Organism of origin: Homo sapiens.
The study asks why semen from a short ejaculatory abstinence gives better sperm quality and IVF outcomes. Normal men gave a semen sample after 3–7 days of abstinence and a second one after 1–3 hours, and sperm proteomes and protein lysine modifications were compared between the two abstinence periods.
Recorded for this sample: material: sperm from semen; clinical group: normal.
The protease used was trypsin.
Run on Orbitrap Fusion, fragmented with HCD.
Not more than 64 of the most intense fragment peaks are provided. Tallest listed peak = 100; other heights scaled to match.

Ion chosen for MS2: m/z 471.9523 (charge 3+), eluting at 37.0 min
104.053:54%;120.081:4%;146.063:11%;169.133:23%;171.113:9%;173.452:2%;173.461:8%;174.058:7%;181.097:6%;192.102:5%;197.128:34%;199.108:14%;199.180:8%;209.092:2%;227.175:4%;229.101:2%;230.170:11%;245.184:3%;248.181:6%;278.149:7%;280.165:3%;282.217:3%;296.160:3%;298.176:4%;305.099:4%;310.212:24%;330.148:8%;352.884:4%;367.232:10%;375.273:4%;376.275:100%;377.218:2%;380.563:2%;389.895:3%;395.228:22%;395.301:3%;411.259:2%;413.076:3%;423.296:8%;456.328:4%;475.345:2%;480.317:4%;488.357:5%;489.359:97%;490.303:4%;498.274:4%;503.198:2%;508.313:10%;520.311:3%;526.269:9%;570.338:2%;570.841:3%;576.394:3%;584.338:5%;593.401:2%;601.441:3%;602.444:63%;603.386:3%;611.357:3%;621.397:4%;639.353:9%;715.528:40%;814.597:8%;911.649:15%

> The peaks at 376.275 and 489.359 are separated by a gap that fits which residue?
The interval measures 113.084 and matches leucine or isoleucine (L/I), residue mass 113.084.

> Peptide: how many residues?
Peptide length = 10 residues.

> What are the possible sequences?
#1 (ac)-MMPTPVILLK(tmt), probability 0.99

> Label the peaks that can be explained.
104.053 imm. M | 146.063 a1 | 169.133 int PV-CO | 171.113 int PT-CO | 174.058 b1 | 181.097 int PT-H2O | 197.128 int PV | 199.108 int PT | 199.180 int IL-CO | 227.175 int IL | 229.101 int MP | 230.170 intact tag | 245.184 y2^2 | 278.149 int PTP-H2O | 280.165 int TPV-H2O | 296.160 int PTP | 298.176 int TPV | 305.099 b2 | 310.212 int PVI | 330.148 int MPT | 376.275 y1 | 395.228 int PTPV | 411.259 int TPVI | 423.296 int PVIL | 456.328 y6^2 | 489.359 y2 | 503.198 b4 | 508.313 int PTPVI | 602.444 y3 | 621.397 int PTPVIL | 715.528 y4 | 814.597 y5 | 911.649 y6